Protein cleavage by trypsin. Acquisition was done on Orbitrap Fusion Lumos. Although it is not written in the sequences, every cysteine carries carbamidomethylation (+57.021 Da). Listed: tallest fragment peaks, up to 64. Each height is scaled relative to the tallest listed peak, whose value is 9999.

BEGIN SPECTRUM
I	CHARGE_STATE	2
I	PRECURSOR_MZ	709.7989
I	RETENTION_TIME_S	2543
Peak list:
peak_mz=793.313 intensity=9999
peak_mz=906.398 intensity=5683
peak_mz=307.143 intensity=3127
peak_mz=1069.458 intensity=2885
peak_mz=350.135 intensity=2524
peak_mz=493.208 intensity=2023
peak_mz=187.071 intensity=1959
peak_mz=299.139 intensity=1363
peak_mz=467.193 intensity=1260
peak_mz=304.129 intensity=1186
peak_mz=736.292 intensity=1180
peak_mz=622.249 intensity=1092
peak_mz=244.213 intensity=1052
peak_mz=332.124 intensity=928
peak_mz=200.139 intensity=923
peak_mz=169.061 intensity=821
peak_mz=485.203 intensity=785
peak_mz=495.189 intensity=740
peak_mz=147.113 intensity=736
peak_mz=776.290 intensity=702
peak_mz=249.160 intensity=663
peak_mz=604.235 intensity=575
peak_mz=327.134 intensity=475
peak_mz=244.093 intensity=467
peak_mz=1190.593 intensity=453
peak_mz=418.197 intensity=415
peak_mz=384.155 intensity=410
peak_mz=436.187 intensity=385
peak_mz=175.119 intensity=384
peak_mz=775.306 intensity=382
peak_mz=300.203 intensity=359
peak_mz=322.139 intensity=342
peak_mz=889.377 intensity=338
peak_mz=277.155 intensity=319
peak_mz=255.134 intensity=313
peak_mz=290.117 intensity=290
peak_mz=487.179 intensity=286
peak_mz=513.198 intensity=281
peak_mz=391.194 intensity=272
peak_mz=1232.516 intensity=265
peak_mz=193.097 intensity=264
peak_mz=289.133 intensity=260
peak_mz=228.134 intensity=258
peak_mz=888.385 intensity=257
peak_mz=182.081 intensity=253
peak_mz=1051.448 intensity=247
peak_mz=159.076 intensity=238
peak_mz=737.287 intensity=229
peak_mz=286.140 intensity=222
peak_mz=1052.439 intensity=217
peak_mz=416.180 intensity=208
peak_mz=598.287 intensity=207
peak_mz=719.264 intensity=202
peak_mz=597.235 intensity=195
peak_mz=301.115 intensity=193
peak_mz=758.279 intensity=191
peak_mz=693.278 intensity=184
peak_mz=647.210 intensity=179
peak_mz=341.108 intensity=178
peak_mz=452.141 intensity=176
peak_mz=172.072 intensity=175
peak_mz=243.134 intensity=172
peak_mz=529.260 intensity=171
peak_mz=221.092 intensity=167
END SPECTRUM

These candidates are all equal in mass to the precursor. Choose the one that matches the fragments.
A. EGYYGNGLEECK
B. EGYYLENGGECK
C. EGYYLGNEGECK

C fits best.

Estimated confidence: secure, 99%
Interpreted peaks:
y1: 147.113
a2: 159.076
b2-H2O: 169.061
internal GN: 172.072
b2: 187.071
internal GY-CO: 193.097
internal GY: 221.092
internal NE: 244.093
internal YL-CO: 249.160
internal YL: 277.155
y2-H2O: 289.133
y2-NH3: 290.117
internal YY-CO: 299.139
internal GNE: 301.115
y2: 307.143
a3: 322.139
internal YY: 327.134
b3-H2O: 332.124
b3: 350.135
internal GYY: 384.155
y3: 436.187
a4: 485.203
y4: 493.208
b4-H2O: 495.189
b4: 513.198
y5-H2O: 604.235
y5: 622.249
y6-NH3: 719.264
y6: 736.292
y7-H2O: 775.306
y7-NH3: 776.290
y7: 793.313
y8-H2O: 888.385
y8-NH3: 889.377
y8: 906.398
y9-H2O: 1051.448
y9-NH3: 1052.439
y9: 1069.458
y10: 1232.516